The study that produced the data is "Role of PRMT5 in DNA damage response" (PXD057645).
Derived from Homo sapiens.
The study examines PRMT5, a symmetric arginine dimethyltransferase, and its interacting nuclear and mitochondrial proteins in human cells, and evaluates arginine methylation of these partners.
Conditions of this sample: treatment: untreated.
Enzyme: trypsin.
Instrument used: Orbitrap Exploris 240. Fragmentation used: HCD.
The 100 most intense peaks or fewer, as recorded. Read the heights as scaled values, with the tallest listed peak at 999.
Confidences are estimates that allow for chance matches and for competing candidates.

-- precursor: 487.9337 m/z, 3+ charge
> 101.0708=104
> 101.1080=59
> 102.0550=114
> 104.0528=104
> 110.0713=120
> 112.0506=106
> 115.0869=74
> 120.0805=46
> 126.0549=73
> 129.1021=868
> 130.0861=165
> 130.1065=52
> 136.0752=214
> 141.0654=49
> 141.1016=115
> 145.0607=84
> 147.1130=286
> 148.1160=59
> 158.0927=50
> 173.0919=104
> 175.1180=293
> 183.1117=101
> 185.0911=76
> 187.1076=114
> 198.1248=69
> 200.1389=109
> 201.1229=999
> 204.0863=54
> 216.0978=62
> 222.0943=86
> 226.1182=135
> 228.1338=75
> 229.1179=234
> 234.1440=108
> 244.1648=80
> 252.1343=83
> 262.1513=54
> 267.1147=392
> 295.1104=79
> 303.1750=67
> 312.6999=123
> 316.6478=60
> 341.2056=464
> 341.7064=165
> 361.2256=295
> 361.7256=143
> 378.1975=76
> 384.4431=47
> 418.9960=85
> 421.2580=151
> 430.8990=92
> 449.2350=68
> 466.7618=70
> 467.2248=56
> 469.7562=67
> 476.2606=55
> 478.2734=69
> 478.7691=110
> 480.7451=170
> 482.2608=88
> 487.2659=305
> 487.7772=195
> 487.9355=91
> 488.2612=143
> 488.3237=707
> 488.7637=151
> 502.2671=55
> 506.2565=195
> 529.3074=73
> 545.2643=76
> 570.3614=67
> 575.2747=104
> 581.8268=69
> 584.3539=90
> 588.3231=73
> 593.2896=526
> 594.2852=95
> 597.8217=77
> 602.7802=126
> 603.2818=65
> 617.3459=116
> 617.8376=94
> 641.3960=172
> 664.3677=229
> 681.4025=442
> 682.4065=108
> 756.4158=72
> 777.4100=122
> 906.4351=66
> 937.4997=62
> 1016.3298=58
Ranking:
1) DLAKKEALSGAGSSK - 99%
Matched intensity: 35%; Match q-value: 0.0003; Measured neutral mass: 1460.779 Da; Order not shown by the fragments: D1-L2, K4-E6, G12-S13
What each peak is:
a2: 201.1229
y1-H2O: 129.1021
y7: 593.2896
y1: 147.1130
b2: 229.1179
y6: 506.2565
y1-NH3: 130.0861
y9: 777.4100
y13(2+): 617.3459
immonium E: 102.0550
b9(2+): 478.7691
y2: 234.1440
y7-H2O: 575.2747
precursor(3+): 487.9355
precursor-NH3(3+): 482.2608
y4: 378.1975
b7: 756.4158
y12(2+): 581.8268
y5: 449.2350
int(SGA): 216.0978
y1+i: 148.1160
immonium K: 101.1080
y1-H2O+i: 130.1065